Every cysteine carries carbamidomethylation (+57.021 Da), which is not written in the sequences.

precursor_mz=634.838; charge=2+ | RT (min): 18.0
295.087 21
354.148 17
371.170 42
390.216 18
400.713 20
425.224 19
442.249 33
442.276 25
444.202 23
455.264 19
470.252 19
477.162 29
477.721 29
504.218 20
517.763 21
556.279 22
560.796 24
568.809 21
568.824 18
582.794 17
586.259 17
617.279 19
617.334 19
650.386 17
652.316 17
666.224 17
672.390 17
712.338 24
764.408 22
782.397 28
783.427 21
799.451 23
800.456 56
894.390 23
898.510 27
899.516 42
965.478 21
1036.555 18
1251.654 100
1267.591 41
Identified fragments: 898.510 [y8], 371.170 [b3 +NQQ], 712.338 [b6 +VQN], 782.397 [y7-NH3], 568.809 [y10-H2O++], 354.148 [b3-NH3]
First choice: NQQVQNIAEPK
Certainty: low, 60%
Measured neutral mass: 1267.661 Da

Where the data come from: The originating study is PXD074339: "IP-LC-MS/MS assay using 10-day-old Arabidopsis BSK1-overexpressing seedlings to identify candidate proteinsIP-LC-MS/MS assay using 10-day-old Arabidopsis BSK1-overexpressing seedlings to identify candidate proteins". Species sampled: Arabidopsis thaliana. Experimental condition: material: seedlings; time: 10 days; extract: anti-GFP immunoprecipitation. enzyme=trypsin. Measured on timsTOF Pro (CID).